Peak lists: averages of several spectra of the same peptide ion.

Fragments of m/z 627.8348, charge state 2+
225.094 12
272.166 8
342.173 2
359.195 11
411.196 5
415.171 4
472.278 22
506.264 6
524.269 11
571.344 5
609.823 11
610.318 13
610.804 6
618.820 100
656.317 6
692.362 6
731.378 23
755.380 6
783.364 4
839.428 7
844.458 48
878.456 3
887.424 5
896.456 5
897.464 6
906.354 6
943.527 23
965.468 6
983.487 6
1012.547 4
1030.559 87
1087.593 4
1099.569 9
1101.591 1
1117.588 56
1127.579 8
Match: HSSVIC[Carbamidomethyl]VLSPR [0.99]
Elemental formula: C53H91N17O16S
Explained intensity: 85%
Bonds covered: 9 of 10
Peak annotations:
* 272.17 = y2
* 359.20 = y3
* 472.28 = y4
* 571.34 = y5
* 731.38 = y6
* 844.46 = y7
* 943.53 = y8
* 1030.56 = y9
* 1117.59 = y10
* 225.09 = b2
* 411.20 = b4
* 524.27 = b5
* 783.36 = b7
* 896.46 = b8
* 983.49 = b9
* 342.17 = y3-NH3
* 1012.55 = y9-H2O
* 1099.57 = y10-H2O
* 506.26 = b5-H2O
* 878.46 = b8-H2O
* 965.47 = b9-H2O
* 755.38 = a7
* 618.82 = prec-H2O^2

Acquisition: Origin (species): Zea mays. Fragmentation used: CID.